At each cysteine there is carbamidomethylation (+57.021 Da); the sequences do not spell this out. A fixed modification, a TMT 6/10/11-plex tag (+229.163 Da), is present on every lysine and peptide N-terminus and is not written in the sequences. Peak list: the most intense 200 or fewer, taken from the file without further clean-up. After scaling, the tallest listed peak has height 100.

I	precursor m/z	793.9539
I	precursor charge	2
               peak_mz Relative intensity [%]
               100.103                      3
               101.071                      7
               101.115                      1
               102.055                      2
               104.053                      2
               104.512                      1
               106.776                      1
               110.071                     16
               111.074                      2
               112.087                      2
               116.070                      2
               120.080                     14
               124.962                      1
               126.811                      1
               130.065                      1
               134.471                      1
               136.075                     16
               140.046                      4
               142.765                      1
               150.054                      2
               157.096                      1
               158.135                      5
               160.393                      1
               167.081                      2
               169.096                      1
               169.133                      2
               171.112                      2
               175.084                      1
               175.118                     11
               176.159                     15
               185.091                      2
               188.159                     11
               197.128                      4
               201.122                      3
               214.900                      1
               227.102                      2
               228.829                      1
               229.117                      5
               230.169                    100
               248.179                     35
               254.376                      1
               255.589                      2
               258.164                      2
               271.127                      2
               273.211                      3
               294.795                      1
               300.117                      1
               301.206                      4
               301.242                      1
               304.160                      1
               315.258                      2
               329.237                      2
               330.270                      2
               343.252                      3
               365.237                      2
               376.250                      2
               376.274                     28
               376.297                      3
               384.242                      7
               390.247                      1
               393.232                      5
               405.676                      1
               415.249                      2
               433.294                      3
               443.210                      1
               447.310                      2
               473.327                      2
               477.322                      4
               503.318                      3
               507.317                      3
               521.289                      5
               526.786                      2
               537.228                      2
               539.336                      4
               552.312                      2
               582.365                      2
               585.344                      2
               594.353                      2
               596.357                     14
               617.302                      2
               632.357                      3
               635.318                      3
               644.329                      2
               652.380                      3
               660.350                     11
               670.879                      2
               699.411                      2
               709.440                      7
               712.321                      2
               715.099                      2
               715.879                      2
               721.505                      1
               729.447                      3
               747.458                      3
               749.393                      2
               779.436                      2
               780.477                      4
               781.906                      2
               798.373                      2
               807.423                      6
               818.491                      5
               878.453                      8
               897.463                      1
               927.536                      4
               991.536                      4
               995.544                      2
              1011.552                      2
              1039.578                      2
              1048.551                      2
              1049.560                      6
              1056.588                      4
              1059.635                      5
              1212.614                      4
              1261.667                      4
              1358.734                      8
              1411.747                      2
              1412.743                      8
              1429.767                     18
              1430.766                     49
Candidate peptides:
#1 PGFEFALGYK (prob. 99%)
Elemental formula: C72[13C]8H117N13[15N]2O18
Cleavages seen: 8 of 9
Protein's organism: Nematostella vectensis
Identified fragments: {"376.274": "y1", "539.336": "y2", "596.357": "y3", "709.440": "y4", "780.477": "y5", "927.536": "y6", "1056.588": "y7", "384.242": "b2", "660.350": "b4", "807.423": "b5", "878.453": "b6", "991.536": "b7", "1048.551": "b8", "503.318": "a3", "632.357": "a4", "102.055": "imm(E)", "120.080": "imm(F)", "136.075": "imm(Y)", "230.169": "whole tag"}

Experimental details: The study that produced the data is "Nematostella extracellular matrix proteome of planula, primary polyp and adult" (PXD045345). Sample origin: Nematostella vectensis. The protease used was trypsin. Spectrometer: Q Exactive.